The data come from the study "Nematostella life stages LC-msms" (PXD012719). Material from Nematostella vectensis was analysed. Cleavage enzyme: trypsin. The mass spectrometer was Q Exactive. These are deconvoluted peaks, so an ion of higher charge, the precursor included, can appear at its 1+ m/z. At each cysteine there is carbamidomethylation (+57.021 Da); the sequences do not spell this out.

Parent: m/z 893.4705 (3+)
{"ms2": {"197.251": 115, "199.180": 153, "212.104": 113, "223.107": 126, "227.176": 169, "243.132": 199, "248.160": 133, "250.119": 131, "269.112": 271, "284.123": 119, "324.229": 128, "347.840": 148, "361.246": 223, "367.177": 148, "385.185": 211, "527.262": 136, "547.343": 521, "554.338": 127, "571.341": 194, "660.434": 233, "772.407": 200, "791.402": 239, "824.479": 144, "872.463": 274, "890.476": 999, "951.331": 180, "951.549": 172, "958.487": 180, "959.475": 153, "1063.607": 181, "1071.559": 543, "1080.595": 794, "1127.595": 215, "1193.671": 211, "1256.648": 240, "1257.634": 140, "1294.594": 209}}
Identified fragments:
y2 248.160
y3 361.246
y5 547.343
y6 660.434
y8 951.549
y9 1080.595
y10 1193.671
b2 227.176
b6 571.341
b11 1071.559
a2 199.180
internal PAD 284.123
Candidates:
1. LLSSGLLDTGNPADMLEQYLSVLTK | 0.90
Mods: none
Formula: C118H196N28O40S
Precursor error: +0.5 ppm
Explained intensity: 40%
Neutral mass: 2677.390 Da
Residues whose order the peaks leave open: S3-L6, L7-N11, P12-M15, Q18-Y19, S21-V22, T24-K25